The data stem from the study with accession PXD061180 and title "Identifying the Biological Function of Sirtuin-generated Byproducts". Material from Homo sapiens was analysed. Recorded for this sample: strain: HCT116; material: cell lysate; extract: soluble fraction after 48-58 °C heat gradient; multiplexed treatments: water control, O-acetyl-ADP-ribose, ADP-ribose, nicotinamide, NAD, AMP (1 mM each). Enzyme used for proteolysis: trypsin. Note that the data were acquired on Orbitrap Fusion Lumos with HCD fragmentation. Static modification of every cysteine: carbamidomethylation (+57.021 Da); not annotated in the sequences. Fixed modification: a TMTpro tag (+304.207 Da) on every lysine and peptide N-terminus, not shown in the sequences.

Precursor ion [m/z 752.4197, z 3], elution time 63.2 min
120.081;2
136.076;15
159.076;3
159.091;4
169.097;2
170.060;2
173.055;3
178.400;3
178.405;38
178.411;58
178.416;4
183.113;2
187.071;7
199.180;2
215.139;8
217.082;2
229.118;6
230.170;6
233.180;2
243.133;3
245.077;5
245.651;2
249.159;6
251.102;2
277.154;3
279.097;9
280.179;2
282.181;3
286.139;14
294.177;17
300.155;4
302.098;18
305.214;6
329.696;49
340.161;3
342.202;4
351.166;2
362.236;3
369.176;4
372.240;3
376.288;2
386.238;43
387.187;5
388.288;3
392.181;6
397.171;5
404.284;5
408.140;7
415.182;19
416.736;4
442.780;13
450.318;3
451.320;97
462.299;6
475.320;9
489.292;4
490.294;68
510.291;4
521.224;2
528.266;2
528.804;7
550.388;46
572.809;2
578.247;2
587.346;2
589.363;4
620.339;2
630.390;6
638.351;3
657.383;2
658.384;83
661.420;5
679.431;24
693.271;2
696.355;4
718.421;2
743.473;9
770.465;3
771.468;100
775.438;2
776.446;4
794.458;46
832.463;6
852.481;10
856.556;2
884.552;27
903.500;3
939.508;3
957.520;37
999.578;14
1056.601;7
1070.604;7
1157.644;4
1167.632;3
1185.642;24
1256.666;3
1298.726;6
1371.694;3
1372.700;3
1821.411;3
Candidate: GQPAIIDGELYN[Deamidated]EVK (prob. 0.99)
PTMs: deamidation on N12; Elemental formula: C89[13C]14H165N19[15N]4O32; Calculated mass: 2254.2342 Da; Mass error: +1.4 ppm; Bond coverage: 14 of 14; Protein match: Nuclear migration protein nudC (NUDC, Q9Y266); Position in protein: 213-227; Neutral mass: 2254.237 Da; Residues the ladder does not order: none
Fragment matches: immonium Y at 136.076; int GE-CO at 159.076; int PA at 169.097; int DG at 173.055; int GE at 187.071; int EL-CO at 215.139; int N[Deamidated]E-CO at 217.082; int ID at 229.118; int EL at 243.133; int N[Deamidated]E at 245.077; int LY-CO at 249.159; int YN[Deamidated]-CO at 251.102; int LY at 277.154; int YN[Deamidated] at 279.097; int PAI at 282.181; int IDG at 286.139; int GEL at 300.155; int DGE at 302.098; cleaved tag at 305.214; int IID at 342.202; b(1) at 362.236; int LYN[Deamidated] at 392.181; int YN[Deamidated]E at 408.140; int IDGE at 415.182; y(1) at 451.320; a(2) at 462.299; b(2) at 490.294; int PAIID at 510.291; int ELYN[Deamidated] at 521.224; y(2) at 550.388; b(3) at 587.346; a(4) at 630.390; b(4) at 658.384; y(3)-H2O at 661.420; y(3) at 679.431; a(5) at 743.473; b(5) at 771.468; y(4)-H2O at 776.446; y(4) at 794.458; a(6) at 856.556; b(6) at 884.552; y(5)-H2O at 939.508; y(5) at 957.520; b(7) at 999.578; b(8) at 1056.601; y(6) at 1070.604; a(9) at 1157.644; b(9)-H2O at 1167.632; b(9) at 1185.642; y(8) at 1256.666; b(10) at 1298.726; y(9) at 1371.694; y(9) iso1 at 1372.700